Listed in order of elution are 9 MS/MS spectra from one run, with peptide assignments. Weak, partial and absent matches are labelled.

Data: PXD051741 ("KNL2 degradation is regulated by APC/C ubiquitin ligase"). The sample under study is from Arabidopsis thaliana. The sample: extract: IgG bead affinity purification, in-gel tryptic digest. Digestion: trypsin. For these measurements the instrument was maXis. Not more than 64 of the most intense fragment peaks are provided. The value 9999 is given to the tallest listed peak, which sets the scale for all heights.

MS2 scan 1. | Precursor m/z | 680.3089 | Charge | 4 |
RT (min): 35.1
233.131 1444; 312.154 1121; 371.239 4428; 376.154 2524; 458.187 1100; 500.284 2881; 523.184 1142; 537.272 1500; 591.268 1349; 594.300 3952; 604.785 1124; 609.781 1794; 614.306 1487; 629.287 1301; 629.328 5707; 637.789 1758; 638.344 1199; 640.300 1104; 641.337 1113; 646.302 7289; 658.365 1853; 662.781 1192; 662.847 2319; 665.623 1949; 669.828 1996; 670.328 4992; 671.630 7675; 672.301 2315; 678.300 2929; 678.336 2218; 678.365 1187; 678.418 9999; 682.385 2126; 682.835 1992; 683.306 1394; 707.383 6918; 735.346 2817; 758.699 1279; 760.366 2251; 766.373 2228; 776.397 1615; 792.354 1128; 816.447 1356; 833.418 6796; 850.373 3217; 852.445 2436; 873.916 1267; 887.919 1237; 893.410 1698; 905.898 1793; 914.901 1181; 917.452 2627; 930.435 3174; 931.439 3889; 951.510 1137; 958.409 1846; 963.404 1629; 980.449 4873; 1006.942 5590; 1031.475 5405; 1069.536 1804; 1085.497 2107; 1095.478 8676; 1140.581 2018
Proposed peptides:
1) AHGTAVGLPSEDDM[+15.9949]GN[-17.0265]SEVGHNALGAGR, probability 25%
2) something unlisted, probability 75%
Matched peaks:
  707.383 b8
  594.300 b7
  852.445 y9
  658.365 y7
  537.272 b6
  951.510 y10
  792.354 y16^2+
  641.337 y7-NH3

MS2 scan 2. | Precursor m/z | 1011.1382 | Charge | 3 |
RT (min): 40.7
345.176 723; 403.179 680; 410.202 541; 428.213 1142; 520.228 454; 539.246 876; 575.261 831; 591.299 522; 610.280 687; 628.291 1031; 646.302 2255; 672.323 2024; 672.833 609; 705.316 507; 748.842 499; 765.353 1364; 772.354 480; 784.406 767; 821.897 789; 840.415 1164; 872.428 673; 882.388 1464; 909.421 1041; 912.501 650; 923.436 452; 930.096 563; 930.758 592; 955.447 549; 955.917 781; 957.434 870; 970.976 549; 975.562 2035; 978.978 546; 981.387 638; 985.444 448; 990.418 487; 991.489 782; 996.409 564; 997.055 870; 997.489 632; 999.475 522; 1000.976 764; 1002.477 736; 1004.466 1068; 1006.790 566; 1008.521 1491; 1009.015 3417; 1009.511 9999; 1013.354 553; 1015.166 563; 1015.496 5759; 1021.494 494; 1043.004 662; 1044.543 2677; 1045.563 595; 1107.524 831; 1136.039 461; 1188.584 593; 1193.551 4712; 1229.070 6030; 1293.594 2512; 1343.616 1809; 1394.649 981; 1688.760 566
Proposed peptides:
1) GSVTTEAN[+0.9840]GEQNVTLGEPNLDADAEADKGK, probability 90%
Matched intensity: 36%; Bond coverage: 13 of 29
Matched peaks:
  1229.070 y24^2+
  1193.551 y23^2+
  1293.594 y25^2+
  646.302 b7
  672.323 y13^2+
  765.353 y15^2+
  428.213 b5-H2O
  628.291 b7-H2O
  1394.649 y27^2+
  575.261 b6
  1107.524 y21^2+
  821.897 y16^2+
  345.176 b4
  403.179 int(TTEA)
  872.428 y17^2+
  1043.004 y20^2+
  1688.760 b17
  930.096 y27^3+
  978.978 y19^2+
  1136.039 y22^2+

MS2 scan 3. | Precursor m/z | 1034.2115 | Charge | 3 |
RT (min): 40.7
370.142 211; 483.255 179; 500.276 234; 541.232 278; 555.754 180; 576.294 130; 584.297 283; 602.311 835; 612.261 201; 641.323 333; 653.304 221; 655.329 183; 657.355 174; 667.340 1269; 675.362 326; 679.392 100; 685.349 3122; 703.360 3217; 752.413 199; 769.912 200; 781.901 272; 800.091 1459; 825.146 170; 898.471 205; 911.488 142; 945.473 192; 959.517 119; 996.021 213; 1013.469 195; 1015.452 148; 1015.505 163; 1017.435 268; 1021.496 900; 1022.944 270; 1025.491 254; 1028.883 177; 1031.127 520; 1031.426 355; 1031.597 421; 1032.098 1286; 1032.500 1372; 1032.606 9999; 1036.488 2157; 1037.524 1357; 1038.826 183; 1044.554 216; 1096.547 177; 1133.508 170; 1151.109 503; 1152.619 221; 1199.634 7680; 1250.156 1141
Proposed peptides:
1) TTGQTLTPPPPPPPRPPPPPPATASEAQFR, probability 60%
2) something unlisted, probability 40%
Matched peaks:
  1199.634 y23^2+
  703.360 b7
  685.349 b7-H2O
  1250.156 y24^2+
  602.311 b6
  1151.109 y22^2+
  675.362 a7
  584.297 b6-H2O
  781.901 y15^2+
  769.912 b15^2+

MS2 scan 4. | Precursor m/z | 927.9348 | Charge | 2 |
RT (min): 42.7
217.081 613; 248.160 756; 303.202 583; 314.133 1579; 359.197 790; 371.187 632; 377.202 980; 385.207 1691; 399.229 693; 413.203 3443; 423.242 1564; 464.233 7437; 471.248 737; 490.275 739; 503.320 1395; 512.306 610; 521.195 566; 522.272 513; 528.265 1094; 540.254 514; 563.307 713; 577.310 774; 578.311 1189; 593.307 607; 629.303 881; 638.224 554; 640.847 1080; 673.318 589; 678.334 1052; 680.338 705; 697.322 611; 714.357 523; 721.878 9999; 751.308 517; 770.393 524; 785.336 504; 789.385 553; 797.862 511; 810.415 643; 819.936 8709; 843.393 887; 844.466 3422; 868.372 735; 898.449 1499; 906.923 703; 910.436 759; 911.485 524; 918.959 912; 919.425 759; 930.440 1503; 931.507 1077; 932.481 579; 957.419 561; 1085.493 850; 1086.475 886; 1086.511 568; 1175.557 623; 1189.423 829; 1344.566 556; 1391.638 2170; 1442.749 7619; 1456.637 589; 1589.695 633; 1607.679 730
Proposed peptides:
1) LGIDLEEGAC[+47.9847]KDVSETK, probability 90%
Matched intensity: 25%; Bond coverage: 9 of 16
Matched peaks:
  464.233 y4
  1391.638 b13
  898.449 b9
  678.334 y6
  377.202 y3
  1085.493 y10
  359.197 y3-H2O
  919.425 prec-NH3^2+
  248.160 y2
  1607.679 b15
  563.307 y5
  399.229 b4
  1589.695 b15-H2O
  512.306 b5
  1456.637 y13
  957.419 y8
  789.385 y7-NH3
  770.393 b7

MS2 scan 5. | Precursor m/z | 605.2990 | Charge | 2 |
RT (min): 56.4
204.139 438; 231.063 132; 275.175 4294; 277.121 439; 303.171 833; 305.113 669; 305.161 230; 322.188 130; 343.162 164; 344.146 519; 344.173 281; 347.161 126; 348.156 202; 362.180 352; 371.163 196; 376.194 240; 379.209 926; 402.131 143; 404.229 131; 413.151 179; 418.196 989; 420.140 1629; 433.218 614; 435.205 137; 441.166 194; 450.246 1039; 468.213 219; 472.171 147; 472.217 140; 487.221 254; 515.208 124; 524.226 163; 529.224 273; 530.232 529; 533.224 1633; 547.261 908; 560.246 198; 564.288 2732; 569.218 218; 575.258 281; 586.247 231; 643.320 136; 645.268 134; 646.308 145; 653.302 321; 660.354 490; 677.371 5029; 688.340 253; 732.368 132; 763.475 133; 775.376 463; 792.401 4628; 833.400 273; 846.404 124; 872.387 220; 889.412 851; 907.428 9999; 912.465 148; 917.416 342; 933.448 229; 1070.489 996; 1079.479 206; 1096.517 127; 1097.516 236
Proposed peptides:
1) [+26.0157]-LYDDLNAGFR, probability 85%
2) something unlisted, probability 15%
Matched intensity: 77%; Bond coverage: 8 of 9
Matched peaks:
  907.428 y8
  677.371 y6
  792.401 y7
  275.175 a2
  564.288 y5
  533.224 b4
  450.246 y4
  1070.489 y9
  418.196 b3
  379.209 y3
  547.261 y5-NH3
  889.412 y8-H2O
  303.171 b2
  433.218 y4-NH3
  344.146 int(DDL)
  775.376 y7-NH3
  362.180 y3-NH3
  305.161 y2-NH3
  343.162 int(DLN)
  646.308 b5
  231.063 int(DD)
  322.188 y2

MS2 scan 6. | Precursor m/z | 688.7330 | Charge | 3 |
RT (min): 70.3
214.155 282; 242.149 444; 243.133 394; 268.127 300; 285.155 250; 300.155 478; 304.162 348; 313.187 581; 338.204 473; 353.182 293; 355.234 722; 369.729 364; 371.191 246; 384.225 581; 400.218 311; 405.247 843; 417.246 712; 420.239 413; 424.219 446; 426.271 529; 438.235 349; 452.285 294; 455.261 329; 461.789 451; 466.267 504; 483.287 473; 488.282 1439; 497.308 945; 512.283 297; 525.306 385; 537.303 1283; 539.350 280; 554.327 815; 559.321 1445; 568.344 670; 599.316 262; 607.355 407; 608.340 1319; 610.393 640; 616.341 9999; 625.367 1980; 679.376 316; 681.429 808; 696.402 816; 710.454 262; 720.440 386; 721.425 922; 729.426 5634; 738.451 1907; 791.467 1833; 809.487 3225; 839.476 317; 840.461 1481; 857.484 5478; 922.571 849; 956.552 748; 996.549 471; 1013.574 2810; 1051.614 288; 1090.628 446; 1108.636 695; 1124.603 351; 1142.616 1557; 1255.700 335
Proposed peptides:
1) AVARGAIVAQ[-17.0265]AVAMVLEKQR, probability 20%
2) AVARGAVIAQ[-17.0265]AVAMVLEKQR, probability 5%
3) AVARGAIVAQAVAMVLEKQ[-17.0265]R, probability 5%
4) something unlisted, probability 70%
Matched peaks under the best match:
  809.487 b9
  738.451 b8
  608.340 y17^3+
  537.303 y9^2+
  721.425 b8-NH3
  405.247 b9^2+
  1090.628 b12
  242.149 b3
  720.440 b8-H2O
  369.729 b8^2+
  438.235 b5-NH3
  455.261 b5
  214.155 a3
  710.454 a8

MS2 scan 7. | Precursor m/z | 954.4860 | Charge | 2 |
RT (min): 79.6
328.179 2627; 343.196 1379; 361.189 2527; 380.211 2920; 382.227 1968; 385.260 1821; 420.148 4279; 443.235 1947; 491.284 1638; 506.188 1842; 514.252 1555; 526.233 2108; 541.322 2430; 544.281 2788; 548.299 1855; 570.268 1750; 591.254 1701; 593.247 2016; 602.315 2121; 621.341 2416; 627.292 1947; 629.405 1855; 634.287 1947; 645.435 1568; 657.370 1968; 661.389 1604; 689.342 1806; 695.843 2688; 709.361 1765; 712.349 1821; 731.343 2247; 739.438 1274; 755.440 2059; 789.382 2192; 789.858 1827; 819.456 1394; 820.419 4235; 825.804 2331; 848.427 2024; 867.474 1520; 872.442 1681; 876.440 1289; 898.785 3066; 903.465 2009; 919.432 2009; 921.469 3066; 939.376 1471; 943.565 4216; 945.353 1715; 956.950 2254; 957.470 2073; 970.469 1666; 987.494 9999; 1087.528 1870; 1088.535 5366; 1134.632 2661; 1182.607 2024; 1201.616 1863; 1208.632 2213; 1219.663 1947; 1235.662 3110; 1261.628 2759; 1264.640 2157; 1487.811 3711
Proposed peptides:
1) DFAPIIYTPTVGLVC[+57.0215]QN, probability 70%
2) something unlisted, probability 30%
Matched peaks:
  987.494 y9
  1088.535 y10
  820.419 b7
  1487.811 b14
  921.469 b8
  544.281 b5
  789.382 y7
  903.465 b8-H2O
  657.370 b6
  872.442 y8-H2O
  970.469 y9-NH3
  491.284 int(IIYT)

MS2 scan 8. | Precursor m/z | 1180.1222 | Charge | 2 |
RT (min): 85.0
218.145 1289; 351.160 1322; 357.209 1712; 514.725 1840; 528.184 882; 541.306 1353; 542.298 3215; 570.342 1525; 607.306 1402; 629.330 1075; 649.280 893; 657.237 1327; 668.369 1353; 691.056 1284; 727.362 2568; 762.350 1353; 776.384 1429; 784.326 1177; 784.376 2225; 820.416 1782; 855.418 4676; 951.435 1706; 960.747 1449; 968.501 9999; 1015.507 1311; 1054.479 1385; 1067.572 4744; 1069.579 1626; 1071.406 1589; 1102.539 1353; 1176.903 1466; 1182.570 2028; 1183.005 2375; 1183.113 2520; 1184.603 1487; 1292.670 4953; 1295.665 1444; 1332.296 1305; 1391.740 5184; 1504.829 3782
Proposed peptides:
1) N[+0.9840]QALIDAGAIVPTSFEALESAIK, probability 85%
2) something unlisted, probability 15%
Matched intensity: 44%; Bond coverage: 5 of 22
Matched peaks:
  968.501 b10
  1391.740 y13
  1292.670 y12
  1067.572 b11
  855.418 b9
  1504.829 y14
  727.362 b7
  784.376 b8

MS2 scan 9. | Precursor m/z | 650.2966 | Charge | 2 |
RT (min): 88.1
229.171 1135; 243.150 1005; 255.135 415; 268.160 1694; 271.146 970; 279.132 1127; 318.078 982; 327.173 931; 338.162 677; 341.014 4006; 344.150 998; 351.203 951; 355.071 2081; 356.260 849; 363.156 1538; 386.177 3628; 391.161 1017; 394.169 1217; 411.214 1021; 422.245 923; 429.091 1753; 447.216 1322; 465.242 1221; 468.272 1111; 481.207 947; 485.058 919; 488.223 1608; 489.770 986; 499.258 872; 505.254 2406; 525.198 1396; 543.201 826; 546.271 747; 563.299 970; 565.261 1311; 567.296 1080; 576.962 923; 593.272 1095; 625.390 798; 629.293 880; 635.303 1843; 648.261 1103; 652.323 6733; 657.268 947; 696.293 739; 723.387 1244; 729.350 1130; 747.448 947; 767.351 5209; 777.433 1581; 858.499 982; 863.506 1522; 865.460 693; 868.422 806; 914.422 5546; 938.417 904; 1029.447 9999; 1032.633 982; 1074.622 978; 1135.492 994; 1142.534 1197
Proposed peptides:
1) [+26.0157]-MLDFDFLC[+57.0215]GR, probability 85%
2) something unlisted, probability 15%
Matched intensity: 44%; Bond coverage: 6 of 9
Matched peaks:
  1029.447 y8
  652.323 y5
  914.422 y7
  767.351 y6
  386.177 b3
  505.254 y4
  635.303 y5-NH3
  488.223 y4-NH3
  525.198 int(DFDF)
  1142.534 y9
  648.261 b5
  243.150 a2
  271.146 b2